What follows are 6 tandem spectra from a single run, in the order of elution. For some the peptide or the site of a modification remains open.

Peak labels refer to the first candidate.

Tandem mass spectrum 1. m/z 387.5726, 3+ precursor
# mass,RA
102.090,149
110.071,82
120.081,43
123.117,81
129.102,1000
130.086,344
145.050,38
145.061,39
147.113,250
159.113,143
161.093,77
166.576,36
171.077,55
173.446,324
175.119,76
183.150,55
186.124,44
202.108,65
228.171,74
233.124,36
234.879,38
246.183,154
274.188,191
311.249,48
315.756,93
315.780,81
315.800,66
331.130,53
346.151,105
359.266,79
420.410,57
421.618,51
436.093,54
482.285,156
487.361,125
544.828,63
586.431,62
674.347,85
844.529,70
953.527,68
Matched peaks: nothing assigned
Best candidate: no confident match

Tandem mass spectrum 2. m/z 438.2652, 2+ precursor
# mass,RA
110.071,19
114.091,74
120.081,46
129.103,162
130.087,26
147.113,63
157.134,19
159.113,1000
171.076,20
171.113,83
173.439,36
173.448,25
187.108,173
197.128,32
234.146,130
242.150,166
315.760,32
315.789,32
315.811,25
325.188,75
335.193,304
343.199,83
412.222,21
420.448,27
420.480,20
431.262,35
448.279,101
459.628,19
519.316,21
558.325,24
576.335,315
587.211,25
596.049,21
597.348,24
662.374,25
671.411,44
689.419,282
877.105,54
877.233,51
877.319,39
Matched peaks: y1 +K = 147.113, y2 +S = 234.146, y5 +VSV = 519.316, y6 +G = 576.335, y7 +L = 689.419, b2 +VS = 187.108, y1-H2O = 129.103, y1-NH3 = 130.087, y6-H2O = 558.325, y7-H2O = 671.411, a2 = 159.113, internal LG = 171.113, internal GVSV = 343.199
Best candidate: VSLGVSVSK
Reliability: toss-up, 60%
Close rivals: SVLKDVSK, long shot, 35%
Different peptides fit this precursor.

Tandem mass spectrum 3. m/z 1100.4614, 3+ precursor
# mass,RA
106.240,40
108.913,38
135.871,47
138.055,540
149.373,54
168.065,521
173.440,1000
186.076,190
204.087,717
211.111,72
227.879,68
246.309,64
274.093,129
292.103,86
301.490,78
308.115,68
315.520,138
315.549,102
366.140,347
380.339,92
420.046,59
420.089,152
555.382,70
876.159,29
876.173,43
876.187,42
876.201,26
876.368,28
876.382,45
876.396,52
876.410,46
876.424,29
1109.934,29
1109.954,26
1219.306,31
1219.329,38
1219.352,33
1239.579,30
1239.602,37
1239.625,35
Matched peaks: nothing assigned
Best candidate: unknown

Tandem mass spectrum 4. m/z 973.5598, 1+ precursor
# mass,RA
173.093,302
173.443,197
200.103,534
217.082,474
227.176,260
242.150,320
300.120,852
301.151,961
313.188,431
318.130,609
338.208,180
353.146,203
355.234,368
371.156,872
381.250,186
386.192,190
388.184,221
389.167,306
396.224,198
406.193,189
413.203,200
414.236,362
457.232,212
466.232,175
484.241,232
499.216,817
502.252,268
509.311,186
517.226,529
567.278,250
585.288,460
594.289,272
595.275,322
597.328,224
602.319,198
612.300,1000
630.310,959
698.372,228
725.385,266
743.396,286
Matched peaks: b2 +SE = 217.082, b3 +T = 318.130, b4 +A = 389.167, b5 +Q = 517.226, b6 +L = 630.310, b7 +L = 743.396, b4-H2O = 371.156, b5-H2O = 499.216, b6-H2O = 612.300, b7-H2O = 725.385, a6 = 602.319, internal TAQ = 301.151, internal AQL = 313.188, internal QLL = 355.234, internal TAQL = 414.236
Best candidate: SETAQLLLV
Reliability: very likely, 95%
Formula: C43H76N10O15
Theoretical neutral mass: 972.5492 Da
Error: +3.5 ppm
From protein: Midasin (MDN1, Q9NU22)
Species: Homo sapiens

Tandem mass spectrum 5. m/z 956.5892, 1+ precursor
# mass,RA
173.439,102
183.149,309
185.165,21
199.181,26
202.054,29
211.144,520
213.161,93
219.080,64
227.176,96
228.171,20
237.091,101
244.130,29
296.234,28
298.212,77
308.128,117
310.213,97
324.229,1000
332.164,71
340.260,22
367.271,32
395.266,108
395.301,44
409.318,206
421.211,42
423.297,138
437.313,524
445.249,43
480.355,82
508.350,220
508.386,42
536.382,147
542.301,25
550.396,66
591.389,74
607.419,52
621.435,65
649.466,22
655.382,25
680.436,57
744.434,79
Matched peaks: y2 +M(+15.99)A = 237.091, y3 +A = 308.128, y4 +I = 421.211, y7 +PIL = 744.434, b2 +IV = 213.161, b3 +P = 310.213, b4 +I = 423.297, b5 +L = 536.382, b6 +I = 649.466, y2-H2O = 219.080, y3-CH4SO = 244.130, y7-CH4SO = 680.436, a2 = 185.165, a4 = 395.301, a5 = 508.386
Best candidate: IVPILIAM(+15.99)A
Reliability: very likely, 90%
Formula: C45H81N9O11S
Theoretical neutral mass: 955.5776 Da
Error: +4.5 ppm
From protein: NADH-ubiquinone oxidoreductase chain 1 (MT-ND1, P03886)
Species: Homo sapiens

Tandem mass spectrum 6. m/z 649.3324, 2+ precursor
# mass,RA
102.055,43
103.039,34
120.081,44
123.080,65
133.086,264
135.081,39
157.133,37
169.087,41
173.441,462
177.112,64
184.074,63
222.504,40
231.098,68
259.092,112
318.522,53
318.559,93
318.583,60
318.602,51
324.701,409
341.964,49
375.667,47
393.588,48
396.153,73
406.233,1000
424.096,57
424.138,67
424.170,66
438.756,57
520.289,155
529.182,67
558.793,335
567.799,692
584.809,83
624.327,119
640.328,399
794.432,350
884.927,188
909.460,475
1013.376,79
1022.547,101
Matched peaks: nothing assigned
Best candidate: no reliable match

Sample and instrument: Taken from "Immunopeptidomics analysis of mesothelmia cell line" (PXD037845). The sample derives from Homo sapiens. The peptides were analyzed without enzymatic digestion. The peptides were measured on Orbitrap Fusion.